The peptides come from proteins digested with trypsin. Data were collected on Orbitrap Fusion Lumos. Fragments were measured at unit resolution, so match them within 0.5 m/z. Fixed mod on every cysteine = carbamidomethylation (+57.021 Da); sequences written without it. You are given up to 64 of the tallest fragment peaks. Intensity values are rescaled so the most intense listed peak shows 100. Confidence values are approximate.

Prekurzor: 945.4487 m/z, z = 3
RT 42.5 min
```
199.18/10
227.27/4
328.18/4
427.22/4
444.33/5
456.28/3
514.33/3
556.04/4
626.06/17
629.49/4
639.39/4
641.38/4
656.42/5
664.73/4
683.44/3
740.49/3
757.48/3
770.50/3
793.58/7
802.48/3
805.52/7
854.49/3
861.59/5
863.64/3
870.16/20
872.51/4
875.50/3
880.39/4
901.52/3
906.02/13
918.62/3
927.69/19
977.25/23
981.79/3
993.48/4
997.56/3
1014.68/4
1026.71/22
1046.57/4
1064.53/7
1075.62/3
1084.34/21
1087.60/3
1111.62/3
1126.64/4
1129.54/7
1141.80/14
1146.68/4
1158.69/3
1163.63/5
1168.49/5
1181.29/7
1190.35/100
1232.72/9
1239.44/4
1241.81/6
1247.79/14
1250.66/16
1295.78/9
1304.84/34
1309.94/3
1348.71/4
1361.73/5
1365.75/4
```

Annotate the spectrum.
a2 at 199.18, b2 at 227.27, y3 at 444.33, b4 at 456.28, y11++ at 626.06, y5-NH3 at 639.39, y5 at 656.42, y12++ at 683.44, y6-NH3 at 802.48, y14++ at 805.52, y15++ or y23+++ at 870.16, y7-H2O at 872.51, y16++ at 927.69, y17++ at 977.25, y18++ at 1026.71, y19++ at 1084.34, y20++ at 1141.80, y21++ at 1190.35, y11-H2O at 1232.72, y22++ at 1247.79, y11 at 1250.66, y23-H2O++ at 1295.78, y23++ at 1304.84, y12 at 1365.75

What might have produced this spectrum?
1. LINDPDDVVDEMLDGMTAAYPDRLR | almost certain

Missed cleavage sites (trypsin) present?
Total missed: 1 (after R23).